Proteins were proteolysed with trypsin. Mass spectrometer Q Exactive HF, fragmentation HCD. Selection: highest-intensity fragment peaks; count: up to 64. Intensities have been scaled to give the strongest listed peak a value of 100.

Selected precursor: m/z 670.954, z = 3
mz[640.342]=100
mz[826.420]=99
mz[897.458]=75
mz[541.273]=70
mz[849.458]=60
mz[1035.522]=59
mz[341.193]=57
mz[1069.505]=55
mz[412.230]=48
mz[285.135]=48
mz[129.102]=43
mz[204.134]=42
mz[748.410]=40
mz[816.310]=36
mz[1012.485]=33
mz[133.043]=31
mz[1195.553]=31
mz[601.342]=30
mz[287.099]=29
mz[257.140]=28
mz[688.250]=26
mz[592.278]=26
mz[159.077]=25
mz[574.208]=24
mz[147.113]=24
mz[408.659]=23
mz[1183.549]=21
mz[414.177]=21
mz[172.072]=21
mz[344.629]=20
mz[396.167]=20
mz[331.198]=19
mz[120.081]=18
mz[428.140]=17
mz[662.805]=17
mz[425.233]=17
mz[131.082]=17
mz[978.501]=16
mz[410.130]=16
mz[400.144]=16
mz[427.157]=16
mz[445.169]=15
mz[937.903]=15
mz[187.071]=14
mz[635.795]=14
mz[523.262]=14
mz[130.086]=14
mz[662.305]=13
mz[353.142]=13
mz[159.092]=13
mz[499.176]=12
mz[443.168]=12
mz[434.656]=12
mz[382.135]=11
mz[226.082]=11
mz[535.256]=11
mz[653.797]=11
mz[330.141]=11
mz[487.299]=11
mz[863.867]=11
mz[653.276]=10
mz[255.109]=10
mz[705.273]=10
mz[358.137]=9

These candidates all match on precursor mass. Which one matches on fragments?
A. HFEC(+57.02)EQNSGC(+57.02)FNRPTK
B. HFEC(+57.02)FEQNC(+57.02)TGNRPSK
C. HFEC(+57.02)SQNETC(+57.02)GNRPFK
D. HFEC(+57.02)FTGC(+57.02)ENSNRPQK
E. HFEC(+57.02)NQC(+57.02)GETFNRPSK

(E)

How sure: 0.90
Peak assignments:
120.08	imm F
129.10	y(1)-H2O
130.09	y(1)-NH3
133.04	imm C(cam)
147.11	y(1)
257.14	a(2)
285.14	b(2)
331.20	y(3)
341.19	int(RPS)
344.63	b(5)++
396.17	b(3)-H2O
400.14	b(6)-NH3++
408.66	b(6)++
414.18	b(3)
425.23	y(7)++
487.30	y(4)
574.21	b(4)
601.34	y(5)
653.80	y(11)-NH3++
662.31	y(11)++
662.81	y(11)++ M+1
688.25	b(5)
748.41	y(6)
816.31	b(6)
849.46	y(7)
863.87	y(14)++
978.50	y(8)
1035.52	y(9)
1195.55	y(10)